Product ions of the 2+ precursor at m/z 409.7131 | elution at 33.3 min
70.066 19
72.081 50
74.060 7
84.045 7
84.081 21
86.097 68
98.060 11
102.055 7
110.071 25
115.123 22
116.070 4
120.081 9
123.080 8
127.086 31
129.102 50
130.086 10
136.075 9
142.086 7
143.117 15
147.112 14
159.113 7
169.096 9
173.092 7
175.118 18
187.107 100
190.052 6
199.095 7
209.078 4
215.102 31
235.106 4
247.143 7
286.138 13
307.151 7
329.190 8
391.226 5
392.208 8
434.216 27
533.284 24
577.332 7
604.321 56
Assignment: DVAVVC[Carbamidomethyl]R (prob. 0.98)
Modifications: carbamidomethylation on C6
Chemical formula: C33H59N11O11S
Calculated monoisotopic mass: 817.4116 Da
Mass error: +0.0 ppm
Explained intensity: 43%
Bond coverage: 4 of 6
Observed mass: 817.412 Da
Fragment matches: y1 175.118, y3 434.216, y4 533.284, y5 604.321, b2 215.102, b3 286.138, a2 187.107, imm V 72.081

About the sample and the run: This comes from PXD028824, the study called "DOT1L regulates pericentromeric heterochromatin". Derived from Mus musculus. Experimental condition: material: embryonic stem cells. The digestion used trypsin. Analysis was carried out on Q Exactive Plus.